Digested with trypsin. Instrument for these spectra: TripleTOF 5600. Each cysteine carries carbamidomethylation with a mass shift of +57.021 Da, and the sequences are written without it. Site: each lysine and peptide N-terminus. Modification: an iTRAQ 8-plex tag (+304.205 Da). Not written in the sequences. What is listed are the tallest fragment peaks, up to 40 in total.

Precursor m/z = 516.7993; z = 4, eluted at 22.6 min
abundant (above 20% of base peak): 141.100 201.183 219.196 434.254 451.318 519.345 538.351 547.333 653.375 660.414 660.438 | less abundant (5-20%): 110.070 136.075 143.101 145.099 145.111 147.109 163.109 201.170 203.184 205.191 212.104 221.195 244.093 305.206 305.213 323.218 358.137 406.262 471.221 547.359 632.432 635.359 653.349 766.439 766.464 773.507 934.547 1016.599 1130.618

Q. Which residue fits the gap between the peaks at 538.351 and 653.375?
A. Subtraction gives 115.024, which matches the residue mass of asparagine (N) with deamidation (115.027).

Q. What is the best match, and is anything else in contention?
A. ELIIGGENPALN(deam)SK
Confidence: 99%

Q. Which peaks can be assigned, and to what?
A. 434.254 [b1]; 547.333 [b2]; 451.318 [y1]; 660.414 [b3]; 538.351 [y2]; 653.375 [y3]; 519.345 [a2]; 773.507 [b4]; 766.464 [y4]; 358.137 [int GGEN]; 632.432 [a3]; 1016.599 [b7]; 305.213 [cleaved tag]; 244.093 [int EN]; 212.104 [int NP]; 406.262 [a1]; 635.359 [y3-H2O]; 934.547 [y6]; 1130.618 [b8]

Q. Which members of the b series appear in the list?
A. b1, b2, b3, b4, b7 and b8.

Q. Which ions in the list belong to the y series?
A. y1, y2, y3, y4 and y6.